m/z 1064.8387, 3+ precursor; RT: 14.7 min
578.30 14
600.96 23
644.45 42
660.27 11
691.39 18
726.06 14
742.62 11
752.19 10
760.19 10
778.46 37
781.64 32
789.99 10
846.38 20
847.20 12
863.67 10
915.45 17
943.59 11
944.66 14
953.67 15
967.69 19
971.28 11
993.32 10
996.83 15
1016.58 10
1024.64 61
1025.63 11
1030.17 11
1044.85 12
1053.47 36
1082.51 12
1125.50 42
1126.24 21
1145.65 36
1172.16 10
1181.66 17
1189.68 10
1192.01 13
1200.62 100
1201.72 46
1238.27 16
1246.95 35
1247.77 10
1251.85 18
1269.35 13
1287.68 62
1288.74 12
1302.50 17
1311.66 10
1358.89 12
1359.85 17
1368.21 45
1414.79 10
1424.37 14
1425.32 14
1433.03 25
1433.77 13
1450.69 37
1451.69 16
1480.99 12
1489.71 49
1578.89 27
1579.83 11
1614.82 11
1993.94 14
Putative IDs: {"SKLENENQSDNNQIQYSPSTHSLTTNSR": "very high, 99%"}
PTMs: none
Formula: C129H206N42O53
Theoretical neutral mass: 3191.4715 Da
Error: +7.1 ppm
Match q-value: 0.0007
Organism: Mesomycoplasma hyopneumoniae
Observed mass: 3191.494 Da
Fragment ions: 578.30 = y(5), 691.39 = y(6), 778.46 = y(7), 915.45 = y(8), 1016.58 = y(9), 1200.62 = y(11), 600.96 = y(11)++, 1287.68 = y(12), 644.45 = y(12)++, 1450.69 = y(13), 726.06 = y(13)++, 1578.89 = y(14), 789.99 = y(14)++, 846.38 = y(15)++, 967.69 = y(17)++, 1024.64 = y(18)++, 1125.50 = y(20)++, 1189.68 = y(21)++, 1246.95 = y(22)++, 1368.21 = y(24)++, 1433.03 = y(25)++, 993.32 = y(26)+++, 943.59 = b(8), 1145.65 = b(10), 1614.82 = b(14), 953.67 = b(16)++, 1251.85 = b(22)++, 1358.89 = b(24)++, 1433.77 = y(13)-NH3, 944.66 = b(16)-H2O++, 1201.72 = y(11) isotope, 1288.74 = y(12) isotope, 1451.69 = y(13) isotope, 1579.83 = y(14) isotope

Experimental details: Species listed for the study: Mesomycoplasma hyopneumoniae J and Mesomycoplasma hyopneumoniae 7448. Sample conditions: strain: 7448; treatment: control (no stress). enzyme=trypsin. The fragmentation method was CID, and the measurements were made on LTQ Orbitrap Elite. Expect fragment mass errors of up to 0.5 m/z.